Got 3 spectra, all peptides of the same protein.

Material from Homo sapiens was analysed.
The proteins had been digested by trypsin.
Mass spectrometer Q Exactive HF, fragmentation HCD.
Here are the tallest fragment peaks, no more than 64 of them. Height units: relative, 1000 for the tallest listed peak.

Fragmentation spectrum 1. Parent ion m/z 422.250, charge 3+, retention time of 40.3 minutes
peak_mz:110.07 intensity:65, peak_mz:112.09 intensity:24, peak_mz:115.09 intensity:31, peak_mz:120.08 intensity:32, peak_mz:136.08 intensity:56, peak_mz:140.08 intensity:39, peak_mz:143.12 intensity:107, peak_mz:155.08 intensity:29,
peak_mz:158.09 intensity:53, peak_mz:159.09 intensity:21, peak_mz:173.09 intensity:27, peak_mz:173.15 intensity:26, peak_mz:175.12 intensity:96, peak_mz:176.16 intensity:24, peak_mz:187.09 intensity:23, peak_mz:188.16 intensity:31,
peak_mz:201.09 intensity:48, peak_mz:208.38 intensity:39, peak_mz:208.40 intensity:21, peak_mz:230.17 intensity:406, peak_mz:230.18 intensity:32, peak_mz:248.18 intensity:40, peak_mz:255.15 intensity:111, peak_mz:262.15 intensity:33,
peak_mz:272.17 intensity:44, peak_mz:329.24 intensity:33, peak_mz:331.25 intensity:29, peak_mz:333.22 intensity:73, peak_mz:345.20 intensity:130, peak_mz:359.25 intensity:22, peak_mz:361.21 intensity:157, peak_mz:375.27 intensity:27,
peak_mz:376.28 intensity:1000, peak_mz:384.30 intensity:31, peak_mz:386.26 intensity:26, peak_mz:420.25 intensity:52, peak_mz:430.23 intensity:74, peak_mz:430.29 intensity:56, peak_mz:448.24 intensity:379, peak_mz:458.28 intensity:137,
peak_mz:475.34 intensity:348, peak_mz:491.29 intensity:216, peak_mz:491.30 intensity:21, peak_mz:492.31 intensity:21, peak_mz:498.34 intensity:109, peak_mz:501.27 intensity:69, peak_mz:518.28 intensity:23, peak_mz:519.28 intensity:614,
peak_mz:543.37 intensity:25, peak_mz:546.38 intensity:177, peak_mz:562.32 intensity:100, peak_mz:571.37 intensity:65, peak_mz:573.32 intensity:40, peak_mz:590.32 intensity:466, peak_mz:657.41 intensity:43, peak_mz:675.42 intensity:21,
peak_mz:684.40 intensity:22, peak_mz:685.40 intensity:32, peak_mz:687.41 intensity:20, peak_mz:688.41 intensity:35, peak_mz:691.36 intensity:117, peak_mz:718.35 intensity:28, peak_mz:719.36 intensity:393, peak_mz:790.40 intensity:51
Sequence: (+229.16)-MSAAEAVK(+229.16) - 99%
Assignments:
peak_mz:110.07 intensity:65 ann:none, peak_mz:112.09 intensity:24 ann:none, peak_mz:115.09 intensity:31 ann:none, peak_mz:120.08 intensity:32 ann:none, peak_mz:136.08 intensity:56 ann:none, peak_mz:140.08 intensity:39 ann:none, peak_mz:143.12 intensity:107 ann:none, peak_mz:155.08 intensity:29 ann:none,
peak_mz:158.09 intensity:53 ann:none, peak_mz:159.09 intensity:21 ann:none, peak_mz:173.09 intensity:27 ann:int. AE-CO, peak_mz:173.15 intensity:26 ann:none, peak_mz:175.12 intensity:96 ann:none, peak_mz:176.16 intensity:24 ann:none, peak_mz:187.09 intensity:23 ann:none, peak_mz:188.16 intensity:31 ann:none,
peak_mz:201.09 intensity:48 ann:int. AE, peak_mz:208.38 intensity:39 ann:none, peak_mz:208.40 intensity:21 ann:none, peak_mz:230.17 intensity:406 ann:intact tag, peak_mz:230.18 intensity:32 ann:none, peak_mz:248.18 intensity:40 ann:none, peak_mz:255.15 intensity:111 ann:none, peak_mz:262.15 intensity:33 ann:none,
peak_mz:272.17 intensity:44 ann:none, peak_mz:329.24 intensity:33 ann:none, peak_mz:331.25 intensity:29 ann:none, peak_mz:333.22 intensity:73 ann:a1, peak_mz:345.20 intensity:130 ann:none, peak_mz:359.25 intensity:22 ann:y1-NH3, peak_mz:361.21 intensity:157 ann:b1, peak_mz:375.27 intensity:27 ann:none,
peak_mz:376.28 intensity:1000 ann:y1, peak_mz:384.30 intensity:31 ann:none, peak_mz:386.26 intensity:26 ann:none, peak_mz:420.25 intensity:52 ann:a2, peak_mz:430.23 intensity:74 ann:b2-H2O, peak_mz:430.29 intensity:56 ann:none, peak_mz:448.24 intensity:379 ann:b2, peak_mz:458.28 intensity:137 ann:none,
peak_mz:475.34 intensity:348 ann:y2, peak_mz:491.29 intensity:216 ann:a3, peak_mz:491.30 intensity:21 ann:none, peak_mz:492.31 intensity:21 ann:none, peak_mz:498.34 intensity:109 ann:none, peak_mz:501.27 intensity:69 ann:b3-H2O, peak_mz:518.28 intensity:23 ann:none, peak_mz:519.28 intensity:614 ann:b3,
peak_mz:543.37 intensity:25 ann:none, peak_mz:546.38 intensity:177 ann:y3, peak_mz:562.32 intensity:100 ann:a4, peak_mz:571.37 intensity:65 ann:none, peak_mz:573.32 intensity:40 ann:none, peak_mz:590.32 intensity:466 ann:b4, peak_mz:657.41 intensity:43 ann:y4-H2O, peak_mz:675.42 intensity:21 ann:y4,
peak_mz:684.40 intensity:22 ann:none, peak_mz:685.40 intensity:32 ann:none, peak_mz:687.41 intensity:20 ann:none, peak_mz:688.41 intensity:35 ann:none, peak_mz:691.36 intensity:117 ann:a5, peak_mz:718.35 intensity:28 ann:none, peak_mz:719.36 intensity:393 ann:b5, peak_mz:790.40 intensity:51 ann:b6

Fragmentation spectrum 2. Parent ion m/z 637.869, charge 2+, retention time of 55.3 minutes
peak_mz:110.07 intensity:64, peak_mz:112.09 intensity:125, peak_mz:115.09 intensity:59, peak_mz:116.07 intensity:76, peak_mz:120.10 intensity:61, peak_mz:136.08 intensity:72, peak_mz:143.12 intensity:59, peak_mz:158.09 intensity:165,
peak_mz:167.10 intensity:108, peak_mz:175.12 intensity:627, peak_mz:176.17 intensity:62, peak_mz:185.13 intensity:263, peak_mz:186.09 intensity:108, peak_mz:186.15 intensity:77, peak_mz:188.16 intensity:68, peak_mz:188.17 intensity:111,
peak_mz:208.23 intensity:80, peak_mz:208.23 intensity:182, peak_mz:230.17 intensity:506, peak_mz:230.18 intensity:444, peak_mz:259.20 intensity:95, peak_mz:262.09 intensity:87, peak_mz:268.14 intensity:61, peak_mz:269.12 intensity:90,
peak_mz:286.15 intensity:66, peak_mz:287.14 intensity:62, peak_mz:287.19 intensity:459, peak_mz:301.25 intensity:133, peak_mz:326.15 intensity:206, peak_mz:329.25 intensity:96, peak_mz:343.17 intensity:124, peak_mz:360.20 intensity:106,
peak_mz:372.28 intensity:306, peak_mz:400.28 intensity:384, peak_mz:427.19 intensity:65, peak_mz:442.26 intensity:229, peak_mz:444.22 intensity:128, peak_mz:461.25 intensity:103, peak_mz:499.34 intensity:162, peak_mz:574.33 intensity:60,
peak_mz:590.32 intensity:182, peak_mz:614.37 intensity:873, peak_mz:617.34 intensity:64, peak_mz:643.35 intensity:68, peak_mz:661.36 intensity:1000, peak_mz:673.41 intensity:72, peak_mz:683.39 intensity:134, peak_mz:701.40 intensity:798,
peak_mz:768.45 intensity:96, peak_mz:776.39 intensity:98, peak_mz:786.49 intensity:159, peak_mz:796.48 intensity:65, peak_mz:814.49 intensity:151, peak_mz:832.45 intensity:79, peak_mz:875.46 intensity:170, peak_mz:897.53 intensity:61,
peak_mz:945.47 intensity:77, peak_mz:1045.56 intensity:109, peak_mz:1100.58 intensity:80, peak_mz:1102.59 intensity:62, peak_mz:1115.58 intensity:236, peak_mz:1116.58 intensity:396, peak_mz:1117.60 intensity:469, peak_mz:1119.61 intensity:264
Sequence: (+229.16)-GIVDSITGQR - 99%
Assignments:
peak_mz:110.07 intensity:64 ann:none, peak_mz:112.09 intensity:125 ann:imm(R-NH3), peak_mz:115.09 intensity:59 ann:none, peak_mz:116.07 intensity:76 ann:none, peak_mz:120.10 intensity:61 ann:none, peak_mz:136.08 intensity:72 ann:none, peak_mz:143.12 intensity:59 ann:none, peak_mz:158.09 intensity:165 ann:y1-NH3,
peak_mz:167.10 intensity:108 ann:none, peak_mz:175.12 intensity:627 ann:y1, peak_mz:176.17 intensity:62 ann:none, peak_mz:185.13 intensity:263 ann:none, peak_mz:186.09 intensity:108 ann:int. GQ, peak_mz:186.15 intensity:77 ann:none, peak_mz:188.16 intensity:68 ann:none, peak_mz:188.17 intensity:111 ann:none,
peak_mz:208.23 intensity:80 ann:none, peak_mz:208.23 intensity:182 ann:none, peak_mz:230.17 intensity:506 ann:intact tag, peak_mz:230.18 intensity:444 ann:none, peak_mz:259.20 intensity:95 ann:a1, peak_mz:262.09 intensity:87 ann:none, peak_mz:268.14 intensity:61 ann:none, peak_mz:269.12 intensity:90 ann:int. TGQ-H2O,
peak_mz:286.15 intensity:66 ann:y2-NH3, peak_mz:287.14 intensity:62 ann:int. TGQ, peak_mz:287.19 intensity:459 ann:b1, peak_mz:301.25 intensity:133 ann:none, peak_mz:326.15 intensity:206 ann:none, peak_mz:329.25 intensity:96 ann:none, peak_mz:343.17 intensity:124 ann:y3-NH3, peak_mz:360.20 intensity:106 ann:y3,
peak_mz:372.28 intensity:306 ann:a2, peak_mz:400.28 intensity:384 ann:b2, peak_mz:427.19 intensity:65 ann:none, peak_mz:442.26 intensity:229 ann:none, peak_mz:444.22 intensity:128 ann:y4-NH3, peak_mz:461.25 intensity:103 ann:y4, peak_mz:499.34 intensity:162 ann:b3, peak_mz:574.33 intensity:60 ann:y5,
peak_mz:590.32 intensity:182 ann:none, peak_mz:614.37 intensity:873 ann:b4, peak_mz:617.34 intensity:64 ann:none, peak_mz:643.35 intensity:68 ann:y6-H2O, peak_mz:661.36 intensity:1000 ann:y6, peak_mz:673.41 intensity:72 ann:a5, peak_mz:683.39 intensity:134 ann:b5-H2O, peak_mz:701.40 intensity:798 ann:b5,
peak_mz:768.45 intensity:96 ann:none, peak_mz:776.39 intensity:98 ann:y7, peak_mz:786.49 intensity:159 ann:a6, peak_mz:796.48 intensity:65 ann:b6-H2O, peak_mz:814.49 intensity:151 ann:b6, peak_mz:832.45 intensity:79 ann:none, peak_mz:875.46 intensity:170 ann:y8, peak_mz:897.53 intensity:61 ann:b7-H2O,
peak_mz:945.47 intensity:77 ann:none, peak_mz:1045.56 intensity:109 ann:none, peak_mz:1100.58 intensity:80 ann:none, peak_mz:1102.59 intensity:62 ann:none, peak_mz:1115.58 intensity:236 ann:none, peak_mz:1116.58 intensity:396 ann:none, peak_mz:1117.60 intensity:469 ann:none, peak_mz:1119.61 intensity:264 ann:none

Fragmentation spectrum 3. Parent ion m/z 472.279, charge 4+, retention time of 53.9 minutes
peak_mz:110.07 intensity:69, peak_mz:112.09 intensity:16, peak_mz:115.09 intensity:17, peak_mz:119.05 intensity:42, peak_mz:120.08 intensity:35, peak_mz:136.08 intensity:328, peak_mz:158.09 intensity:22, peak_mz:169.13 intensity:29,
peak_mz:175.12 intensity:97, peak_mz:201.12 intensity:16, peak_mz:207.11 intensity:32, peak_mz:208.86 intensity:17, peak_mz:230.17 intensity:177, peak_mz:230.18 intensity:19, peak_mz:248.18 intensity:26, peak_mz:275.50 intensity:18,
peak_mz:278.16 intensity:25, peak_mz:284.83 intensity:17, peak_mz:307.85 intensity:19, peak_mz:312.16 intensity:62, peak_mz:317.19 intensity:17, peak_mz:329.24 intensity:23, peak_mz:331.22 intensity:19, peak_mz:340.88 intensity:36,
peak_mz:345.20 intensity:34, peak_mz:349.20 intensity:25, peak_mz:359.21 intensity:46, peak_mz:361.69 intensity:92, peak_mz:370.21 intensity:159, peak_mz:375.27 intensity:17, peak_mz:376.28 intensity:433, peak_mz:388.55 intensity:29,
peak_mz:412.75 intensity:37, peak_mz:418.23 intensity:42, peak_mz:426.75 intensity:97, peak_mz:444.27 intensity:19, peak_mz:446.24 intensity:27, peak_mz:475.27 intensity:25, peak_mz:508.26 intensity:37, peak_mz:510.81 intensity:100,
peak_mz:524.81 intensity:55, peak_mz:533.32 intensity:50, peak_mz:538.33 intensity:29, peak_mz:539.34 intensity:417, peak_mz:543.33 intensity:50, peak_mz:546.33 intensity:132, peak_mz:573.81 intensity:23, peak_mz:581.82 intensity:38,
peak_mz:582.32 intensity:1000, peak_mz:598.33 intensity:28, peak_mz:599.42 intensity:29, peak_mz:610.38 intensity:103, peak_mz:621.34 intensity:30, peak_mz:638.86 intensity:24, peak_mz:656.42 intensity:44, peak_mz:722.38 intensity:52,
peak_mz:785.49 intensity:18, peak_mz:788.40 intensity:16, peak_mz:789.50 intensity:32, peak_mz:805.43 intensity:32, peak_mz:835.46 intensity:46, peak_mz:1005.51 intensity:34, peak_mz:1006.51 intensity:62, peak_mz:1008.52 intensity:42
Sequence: (+229.16)-ESHRLPVDIAYK(+229.16) - 99%
Assignments:
peak_mz:110.07 intensity:69 ann:imm(H), peak_mz:112.09 intensity:16 ann:imm(R-NH3), peak_mz:115.09 intensity:17 ann:none, peak_mz:119.05 intensity:42 ann:none, peak_mz:120.08 intensity:35 ann:none, peak_mz:136.08 intensity:328 ann:imm(Y), peak_mz:158.09 intensity:22 ann:none, peak_mz:169.13 intensity:29 ann:none,
peak_mz:175.12 intensity:97 ann:none, peak_mz:201.12 intensity:16 ann:none, peak_mz:207.11 intensity:32 ann:none, peak_mz:208.86 intensity:17 ann:none, peak_mz:230.17 intensity:177 ann:intact tag, peak_mz:230.18 intensity:19 ann:none, peak_mz:248.18 intensity:26 ann:none, peak_mz:275.50 intensity:18 ann:none,
peak_mz:278.16 intensity:25 ann:none, peak_mz:284.83 intensity:17 ann:b5³⁺, peak_mz:307.85 intensity:19 ann:none, peak_mz:312.16 intensity:62 ann:int. PVD, peak_mz:317.19 intensity:17 ann:b6³⁺, peak_mz:329.24 intensity:23 ann:none, peak_mz:331.22 intensity:19 ann:a1, peak_mz:340.88 intensity:36 ann:none,
peak_mz:345.20 intensity:34 ann:none, peak_mz:349.20 intensity:25 ann:none, peak_mz:359.21 intensity:46 ann:b1, peak_mz:361.69 intensity:92 ann:b4-NH3²⁺, peak_mz:370.21 intensity:159 ann:b4²⁺, peak_mz:375.27 intensity:17 ann:none, peak_mz:376.28 intensity:433 ann:y1, peak_mz:388.55 intensity:29 ann:b8³⁺,
peak_mz:412.75 intensity:37 ann:none, peak_mz:418.23 intensity:42 ann:b5-NH3²⁺, peak_mz:426.75 intensity:97 ann:b5²⁺, peak_mz:444.27 intensity:19 ann:none, peak_mz:446.24 intensity:27 ann:b2, peak_mz:475.27 intensity:25 ann:b6²⁺, peak_mz:508.26 intensity:37 ann:none, peak_mz:510.81 intensity:100 ann:none,
peak_mz:524.81 intensity:55 ann:b7²⁺, peak_mz:533.32 intensity:50 ann:none, peak_mz:538.33 intensity:29 ann:none, peak_mz:539.34 intensity:417 ann:y2, peak_mz:543.33 intensity:50 ann:none, peak_mz:546.33 intensity:132 ann:none, peak_mz:573.81 intensity:23 ann:b8-NH3²⁺, peak_mz:581.82 intensity:38 ann:none,
peak_mz:582.32 intensity:1000 ann:b8²⁺, peak_mz:598.33 intensity:28 ann:none, peak_mz:599.42 intensity:29 ann:none, peak_mz:610.38 intensity:103 ann:y3, peak_mz:621.34 intensity:30 ann:none, peak_mz:638.86 intensity:24 ann:b9²⁺, peak_mz:656.42 intensity:44 ann:none, peak_mz:722.38 intensity:52 ann:b4-NH3,
peak_mz:785.49 intensity:18 ann:none, peak_mz:788.40 intensity:16 ann:none, peak_mz:789.50 intensity:32 ann:none, peak_mz:805.43 intensity:32 ann:none, peak_mz:835.46 intensity:46 ann:b5-NH3, peak_mz:1005.51 intensity:34 ann:none, peak_mz:1006.51 intensity:62 ann:none, peak_mz:1008.52 intensity:42 ann:none

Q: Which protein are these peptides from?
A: Desmoplakin (DSP, P15924).